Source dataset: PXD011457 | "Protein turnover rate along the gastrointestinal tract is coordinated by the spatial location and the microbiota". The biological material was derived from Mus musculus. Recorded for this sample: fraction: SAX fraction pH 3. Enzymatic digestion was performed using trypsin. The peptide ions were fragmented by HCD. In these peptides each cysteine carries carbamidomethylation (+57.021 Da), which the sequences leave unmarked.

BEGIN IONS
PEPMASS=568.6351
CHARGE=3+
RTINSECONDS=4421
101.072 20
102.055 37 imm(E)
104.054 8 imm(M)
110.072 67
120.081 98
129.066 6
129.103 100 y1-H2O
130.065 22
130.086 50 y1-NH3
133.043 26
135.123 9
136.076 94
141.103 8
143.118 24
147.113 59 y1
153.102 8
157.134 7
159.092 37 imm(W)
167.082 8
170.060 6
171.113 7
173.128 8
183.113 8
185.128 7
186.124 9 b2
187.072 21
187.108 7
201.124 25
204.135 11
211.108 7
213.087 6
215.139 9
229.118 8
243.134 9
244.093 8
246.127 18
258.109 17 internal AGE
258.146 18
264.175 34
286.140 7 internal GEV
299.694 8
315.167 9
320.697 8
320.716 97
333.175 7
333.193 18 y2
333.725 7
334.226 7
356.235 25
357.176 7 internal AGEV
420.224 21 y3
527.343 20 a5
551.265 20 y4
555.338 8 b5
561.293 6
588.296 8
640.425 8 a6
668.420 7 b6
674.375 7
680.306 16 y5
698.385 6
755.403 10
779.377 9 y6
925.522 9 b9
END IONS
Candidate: GKRNVLAGEVEMSWK
Estimated confidence: secure
Mods: none | Molecular formula: C74H122N22O22S | Calculated monoisotopic mass: 1702.8825 Da | Share of listed intensity explained: 36% | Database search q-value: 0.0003 | Protein: Villin-1 (Vil1, Q62468) | Protein positions: 144-158 | Species: Mus musculus | Measured neutral mass: 1702.883 Da